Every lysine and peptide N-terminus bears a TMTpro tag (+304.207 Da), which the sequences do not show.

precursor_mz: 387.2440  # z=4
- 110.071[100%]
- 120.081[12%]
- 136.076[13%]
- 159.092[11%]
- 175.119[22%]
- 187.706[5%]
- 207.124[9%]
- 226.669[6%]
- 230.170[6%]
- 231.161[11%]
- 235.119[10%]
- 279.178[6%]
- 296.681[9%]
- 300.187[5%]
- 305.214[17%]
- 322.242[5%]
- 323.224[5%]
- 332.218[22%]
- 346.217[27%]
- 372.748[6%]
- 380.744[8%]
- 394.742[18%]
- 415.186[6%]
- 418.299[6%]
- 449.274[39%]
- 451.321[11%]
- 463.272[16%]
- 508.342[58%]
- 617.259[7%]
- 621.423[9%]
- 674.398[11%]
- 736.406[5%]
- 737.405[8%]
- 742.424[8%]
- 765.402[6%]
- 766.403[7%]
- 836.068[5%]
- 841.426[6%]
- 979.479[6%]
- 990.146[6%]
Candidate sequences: {"RMVPHIGK": 0.99}
PTMs: only the fixed ones; Chemical formula: C57[13C]14H122N16[15N]4O15S; Mass error: -0.1 ppm; Source protein: Chondroitin sulfate synthase 1 (CHSY1, Q86X52); Residues: 234-241; Stretches of unproven order: none
Interpreted peaks:
immonium H: 110.07
internal PH-CO: 207.12
b1++: 231.16
internal PH: 235.12
b2++: 296.68
intact tag: 305.21
b3++: 346.22
b4++: 394.74
y1: 451.32
b5++: 463.27
y2: 508.34
y3: 621.42
b3-NH3: 674.40

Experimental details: This one is from Homo sapiens. Experimental condition: strain: LNCaP; material: nuclear lysate. Proteins were proteolysed with trypsin. Acquisition: HCD on Orbitrap Exploris 480.